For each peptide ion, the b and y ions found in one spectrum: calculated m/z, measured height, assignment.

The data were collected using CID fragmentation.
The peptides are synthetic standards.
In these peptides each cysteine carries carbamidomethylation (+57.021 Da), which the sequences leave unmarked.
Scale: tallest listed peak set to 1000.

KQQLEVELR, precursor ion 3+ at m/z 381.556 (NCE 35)
129.084,8 (b2++)
175.119,37 (y1)
193.113,3 (b3++)
209.126,28 (y3++)
249.655,107 (b4++)
257.161,25 (b2)
258.661,460 (y4++)
288.203,163 (y2)
314.177,1000 (b5++)
323.182,66 (y5++)
363.711,322 (b6++)
385.219,55 (b3)
417.246,548 (y3)
428.232,141 (b7++)
443.753,26 (y7++)
484.774,21 (b8++)
498.303,235 (b4)
507.783,5 (y8++)
516.314,886 (y4)
627.346,462 (b5)
645.357,100 (y5)
726.414,37 (b6)
758.441,1 (y6)
855.457,2 (b7)

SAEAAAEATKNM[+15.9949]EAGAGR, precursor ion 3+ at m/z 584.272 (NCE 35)
175.119,5 (y1)
232.140,32 (y2)
280.643,4 (y6++)
288.119,67 (b3)
303.178,38 (y3)
354.161,51 (y7++)
359.156,104 (b4)
360.199,389 (y4)
411.182,151 (y8++)
430.193,186 (b5)
431.236,417 (y5)
465.730,30 (b10++)
475.230,422 (y9++)
501.230,166 (b6)
522.751,48 (b11++)
525.753,532 (y10++)
560.279,218 (y6)
561.272,565 (y11++)
596.269,155 (b12++)
625.793,327 (y12++)
630.273,138 (b7)
661.312,1000 (y13++)
696.830,755 (y14++)
701.310,130 (b8)
707.314,34 (y7)
724.820,64 (b15++)
732.349,532 (y15++)
760.338,59 (b16++)
788.849,67 (b17++)
796.870,648 (y16++)
802.358,165 (b9)
821.357,73 (y8)
832.389,6 (y17++)
930.453,63 (b10)
949.452,2 (y9)
1044.496,32 (b11)
1050.500,1 (y10)
1191.531,1 (b12)
1320.574,3 (b13)
1321.616,1 (y13)
1391.611,1 (b14)

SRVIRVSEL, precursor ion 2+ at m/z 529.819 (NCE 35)
244.140,181 (b2)
261.145,196 (y2)
302.177,18 (y5++)
306.701,185 (b5++)
343.209,89 (b3)
348.177,51 (y3)
356.235,28 (b6++)
408.253,65 (y7++)
447.245,97 (y4)
456.293,259 (b4)
464.272,1000 (b8++)
486.303,227 (y8++)
603.346,128 (y5)
612.394,26 (b5)
711.462,24 (b6)
716.430,171 (y6)
798.494,96 (b7)
815.499,473 (y7)
927.537,22 (b8)

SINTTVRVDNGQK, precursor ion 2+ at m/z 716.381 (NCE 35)
201.123,3 (b2)
275.171,37 (y2)
315.166,24 (b3)
332.193,90 (y3)
416.214,41 (b4)
436.253,28 (b8++)
446.236,539 (y4)
458.254,18 (y8++)
493.767,9 (b9++)
508.778,60 (y9++)
517.262,29 (b5)
550.788,37 (b10++)
559.302,68 (y10++)
561.263,88 (y5)
579.299,58 (b11++)
616.323,574 (y11++)
616.330,574 (b6)
643.328,130 (b12++)
660.331,153 (y6)
772.431,149 (b7)
816.432,121 (y7)
871.500,103 (b8)
915.501,183 (y8)
986.527,1000 (b9)
1016.548,161 (y9)
1100.569,123 (b10)
1117.596,80 (y10)
1157.591,93 (b11)
1231.639,109 (y11)
1285.650,164 (b12)

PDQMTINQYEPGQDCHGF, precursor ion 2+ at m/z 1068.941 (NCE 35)
341.146,46 (b3)
360.167,11 (y3)
472.186,71 (b4)
520.197,59 (y4)
523.703,38 (y9++)
573.234,54 (b5)
605.235,24 (y10++)
635.224,76 (y5)
669.264,60 (y11++)
686.318,71 (b6)
726.286,6 (y12++)
763.283,61 (y6)
800.361,39 (b7)
820.304,41 (y7)
833.352,364 (y14++)
898.872,30 (y15++)
917.357,1000 (y8)
928.419,60 (b8)
957.891,51 (b16++)
962.901,43 (y16++)
1046.400,163 (y9)
1091.483,62 (b9)
1209.463,91 (y10)
1220.525,272 (b10)
1317.578,14 (b11)
1337.521,33 (y11)
1374.599,3 (b12)
1451.564,137 (y12)
1564.649,27 (y13)
1617.685,19 (b14)
1665.696,15 (y14)
1796.737,1 (y15)

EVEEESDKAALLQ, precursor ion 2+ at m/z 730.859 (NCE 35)
229.118,7 (b2)
260.160,294 (y2)
358.161,23 (b3)
373.245,140 (y3)
423.240,1 (y8++)
444.282,53 (y4)
487.203,21 (b4)
509.222,2 (b9++)
515.319,52 (y5)
544.741,67 (b10++)
552.283,17 (y10++)
601.283,505 (b11++)
616.246,135 (b5)
616.804,135 (y11++)
643.414,107 (y6)
657.825,764 (b12++)
666.338,20 (y12++)
703.278,41 (b6)
758.441,76 (y7)
818.305,76 (b7)
845.473,151 (y8)
946.400,103 (b8)
974.515,87 (y9)
1017.437,118 (b9)
1088.474,455 (b10)
1103.558,52 (y10)
1201.558,1000 (b11)
1232.600,44 (y11)
1314.642,876 (b12)
1331.669,4 (y12)

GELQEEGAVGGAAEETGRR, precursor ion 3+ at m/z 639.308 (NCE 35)
187.071,27 (b2)
245.148,4 (y4++)
300.155,91 (b3)
309.670,4 (y5++)
331.220,3 (y2)
374.191,4 (y6++)
388.242,3 (y3)
428.214,69 (b4)
445.228,9 (y8++)
473.739,41 (y9++)
489.289,6 (y4)
502.249,156 (y10++)
551.784,137 (y11++)
557.257,95 (b5)
587.302,56 (y12++)
615.813,440 (y13++)
680.334,467 (y14++)
686.299,82 (b6)
743.321,20 (b7)
744.856,1000 (y15++)
747.374,8 (y6)
808.885,689 (y16++)
814.358,25 (b8)
818.411,4 (y7)
865.427,589 (y17++)
871.403,7 (b18++)
889.449,3 (y8)
913.426,26 (b9)
946.470,2 (y9)
970.448,10 (b10)
1003.492,3 (y10)
1027.469,1 (b11)
1098.506,2 (b12)
1102.560,3 (y11)
1169.543,1 (b13)
1298.586,1 (b14)
1528.676,1 (b16)

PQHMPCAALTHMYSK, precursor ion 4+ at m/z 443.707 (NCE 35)
147.113,103 (y1)
182.092,10 (b3++)
199.108,37 (y3++)
222.441,7 (y5+++)
226.119,75 (b2)
234.145,38 (y2)
247.613,31 (b4++)
256.123,13 (y6+++)
264.628,15 (y4++)
293.818,25 (y7+++)
296.139,27 (b5++)
317.497,8 (y8+++)
333.157,151 (y5++)
341.176,24 (y9+++)
363.178,290 (b3)
376.154,92 (b6++)
383.681,168 (y6++)
394.520,71 (y10+++)
397.208,136 (y3)
411.673,60 (b7++)
415.527,373 (b11+++)
426.870,1000 (y11+++)
447.191,20 (b8++)
459.207,51 (b12+++)
470.551,137 (y12+++)
475.742,88 (y8++)
494.218,182 (b4)
503.733,48 (b9++)
511.260,222 (y9++)
513.562,48 (b13+++)
516.237,54 (y13+++)
528.249,226 (y4)
542.572,81 (b14+++)
554.257,89 (b10++)
591.271,158 (b5)
591.276,158 (y10++)
622.787,40 (b11++)
639.802,438 (y11++)
665.308,73 (y5)
688.307,46 (b12++)
705.322,34 (y12++)
751.301,20 (b6)
766.355,65 (y6)
769.839,15 (b13++)
813.355,1 (b14++)
822.339,12 (b7)
879.439,17 (y7)
893.376,23 (b8)
950.476,11 (y8)
1006.460,2 (b9)
1021.514,11 (y9)
1107.507,5 (b10)
1181.544,4 (y10)

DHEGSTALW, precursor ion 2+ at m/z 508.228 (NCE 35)
205.097,404 (y1)
220.082,1 (b4++)
253.093,6 (b2)
314.122,1 (b6++)
318.181,117 (y2)
349.641,4 (b7++)
382.136,7 (b3)
389.218,17 (y3)
406.183,46 (b8++)
439.157,1 (b4)
450.714,11 (y8++)
490.266,106 (y4)
526.189,14 (b5)
577.298,1 (y5)
627.237,16 (b6)
634.320,4 (y6)
698.274,143 (b7)
763.362,8 (y7)
811.358,1000 (b8)
900.421,1 (y8)

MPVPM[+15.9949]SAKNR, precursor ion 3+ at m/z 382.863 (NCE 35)
175.119,3 (y1)
209.132,1 (y3++)
229.101,11 (b2)
244.651,1 (y4++)
288.167,1 (y5++)
289.162,2 (y2)
328.169,42 (b3)
361.684,72 (y6++)
410.211,273 (y7++)
417.257,5 (y3)
425.222,2 (b4)
459.745,250 (y8++)
486.736,2 (b9++)
508.271,1000 (y9++)
572.257,1 (b5)
575.326,2 (y5)
819.414,7 (y7)